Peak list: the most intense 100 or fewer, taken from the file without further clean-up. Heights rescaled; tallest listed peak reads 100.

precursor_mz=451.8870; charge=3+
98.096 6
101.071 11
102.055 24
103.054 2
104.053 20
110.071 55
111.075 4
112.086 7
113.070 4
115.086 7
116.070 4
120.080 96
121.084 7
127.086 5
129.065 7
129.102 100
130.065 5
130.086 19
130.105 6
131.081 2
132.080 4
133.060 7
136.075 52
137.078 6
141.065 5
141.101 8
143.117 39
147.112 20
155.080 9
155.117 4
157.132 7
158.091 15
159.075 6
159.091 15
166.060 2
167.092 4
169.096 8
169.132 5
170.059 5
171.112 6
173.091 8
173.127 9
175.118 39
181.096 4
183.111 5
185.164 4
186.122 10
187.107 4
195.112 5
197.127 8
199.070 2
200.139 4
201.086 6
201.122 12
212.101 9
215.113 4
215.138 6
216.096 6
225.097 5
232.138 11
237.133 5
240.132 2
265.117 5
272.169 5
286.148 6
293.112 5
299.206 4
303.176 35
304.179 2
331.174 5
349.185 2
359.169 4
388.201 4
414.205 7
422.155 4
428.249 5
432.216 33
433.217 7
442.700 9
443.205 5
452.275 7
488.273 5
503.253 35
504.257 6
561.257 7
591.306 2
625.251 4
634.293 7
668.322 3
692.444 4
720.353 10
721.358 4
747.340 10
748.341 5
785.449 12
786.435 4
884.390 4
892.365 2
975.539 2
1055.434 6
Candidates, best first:
  LGKYEEMAEAGR 0.99
Modifications: none
Formula: C57H92N16O20S
Precursor mass error: -0.2 ppm
Matched intensity: 37%
From protein: Uncharacterized protein (PTTT1_LOCUS17549, A0A8J9X3T6)
Protein positions: 53-64
Measured neutral mass: 1352.639 Da
Order taken from the database: L1-G2, Y4-E5
Identified fragments: imm. E (102.055), imm. M (104.053), imm. R-NH3 (112.086), imm. Y (136.075), imm. Y isotope (137.078), b3-H2O++ (141.101), a2 (143.117), y1-NH3 (158.091), b2 (171.112), y1 (175.118), y2-NH3 (215.113), y2 (232.138), y3-NH3 (286.148), b3 (299.206), y3 (303.176), y3 isotope (304.179), GKY internal (349.185), y4-H2O (414.205), YEE internal (422.155), y4 (432.216), y4 isotope (433.217), y5 (503.253), y5 isotope (504.257), b5 (591.306), y6 (634.293), b6 (720.353), b6 isotope (721.358), y9 (1055.434)

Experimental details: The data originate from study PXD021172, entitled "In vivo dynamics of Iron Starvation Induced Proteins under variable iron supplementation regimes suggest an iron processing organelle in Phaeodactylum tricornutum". The biological source of the sample is Phaeodactylum tricornutum. Experimental condition: material: cells. The proteins had been digested by trypsin. Instrument | Q Exactive Plus.